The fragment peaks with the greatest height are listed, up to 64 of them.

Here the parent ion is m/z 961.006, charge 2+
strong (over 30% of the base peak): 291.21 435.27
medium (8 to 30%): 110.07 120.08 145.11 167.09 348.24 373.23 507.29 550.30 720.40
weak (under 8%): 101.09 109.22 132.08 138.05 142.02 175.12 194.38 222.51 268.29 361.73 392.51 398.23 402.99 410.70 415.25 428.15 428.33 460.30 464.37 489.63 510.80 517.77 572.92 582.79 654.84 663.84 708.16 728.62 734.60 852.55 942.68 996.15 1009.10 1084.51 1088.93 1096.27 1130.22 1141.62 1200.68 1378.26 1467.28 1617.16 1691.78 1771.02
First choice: [+144.1021]-NRPTSISWDGLDSGK[+144.1021] [almost certain]
Chemical formula: C77[13C]6H133N23[15N]2O27 | Share of listed intensity explained: 43% | Bonds covered: 6 of 14 | Neutral mass: 1919.997 Da
Peak assignments: tag ion 145.11 | y1 291.21 | y2 348.24 | b2-NH3 398.23 | b2 415.25 | y3 435.27 | y4 550.30 | y6 720.40

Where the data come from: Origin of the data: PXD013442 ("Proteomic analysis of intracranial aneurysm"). Sample: Homo sapiens. Recorded for this sample: material: brain vessel tissue; groups in itraq mix: control and three intracranial aneurysm subgroups (pooled). enzyme=trypsin. The spectra come from LTQ Orbitrap, and fragmentation was by HCD.